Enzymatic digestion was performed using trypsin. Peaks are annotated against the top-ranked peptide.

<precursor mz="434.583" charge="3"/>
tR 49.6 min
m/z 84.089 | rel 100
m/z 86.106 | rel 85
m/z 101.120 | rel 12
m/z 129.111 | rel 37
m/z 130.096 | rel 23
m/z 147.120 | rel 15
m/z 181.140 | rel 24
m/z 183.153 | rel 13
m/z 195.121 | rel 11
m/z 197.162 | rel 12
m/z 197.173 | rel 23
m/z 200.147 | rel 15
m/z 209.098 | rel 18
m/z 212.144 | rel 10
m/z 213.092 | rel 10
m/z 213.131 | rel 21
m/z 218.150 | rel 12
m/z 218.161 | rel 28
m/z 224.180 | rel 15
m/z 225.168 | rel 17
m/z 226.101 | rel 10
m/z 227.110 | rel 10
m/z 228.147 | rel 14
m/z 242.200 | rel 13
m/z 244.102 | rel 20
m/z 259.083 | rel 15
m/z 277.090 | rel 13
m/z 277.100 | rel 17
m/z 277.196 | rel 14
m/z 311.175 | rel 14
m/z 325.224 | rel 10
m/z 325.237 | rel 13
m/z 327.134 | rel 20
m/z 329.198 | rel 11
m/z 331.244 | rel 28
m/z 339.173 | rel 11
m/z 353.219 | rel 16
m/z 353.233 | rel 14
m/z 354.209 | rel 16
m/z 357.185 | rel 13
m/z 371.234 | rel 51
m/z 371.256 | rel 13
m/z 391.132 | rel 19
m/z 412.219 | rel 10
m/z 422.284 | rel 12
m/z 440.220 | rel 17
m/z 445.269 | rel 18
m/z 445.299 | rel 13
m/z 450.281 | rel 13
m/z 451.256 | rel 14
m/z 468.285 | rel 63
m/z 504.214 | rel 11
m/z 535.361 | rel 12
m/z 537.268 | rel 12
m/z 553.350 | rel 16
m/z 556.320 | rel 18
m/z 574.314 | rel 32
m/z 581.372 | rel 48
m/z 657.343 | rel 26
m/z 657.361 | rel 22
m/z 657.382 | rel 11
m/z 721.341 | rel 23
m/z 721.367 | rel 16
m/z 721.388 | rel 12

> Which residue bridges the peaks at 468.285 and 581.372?
It works out to 113.087, which fits leucine or isoleucine (L/I) (residue mass 113.084).

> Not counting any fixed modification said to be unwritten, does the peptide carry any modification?
Affirmative: oxidation on M6.

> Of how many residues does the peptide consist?
11 amino acid residues.

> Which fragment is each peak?
218.150 -> y2; 445.269 -> y4; 574.314 -> y5; 721.367 -> y6; 371.234 -> b3; 468.285 -> b4; 581.372 -> b5; 556.320 -> y5-H2O; 657.361 -> y6-CH4SO; 224.180 -> b2-H2O; 353.219 -> b3-H2O; 354.209 -> b3-NH3; 450.281 -> b4-H2O; 451.256 -> b4-NH3; 391.132 -> internal M[Oxidation]EN; 504.214 -> internal IM[Oxidation]EN

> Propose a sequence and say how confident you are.
* KIEPIM[Oxidation]ENLAK (0.99)

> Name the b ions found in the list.
b3, b4 and b5.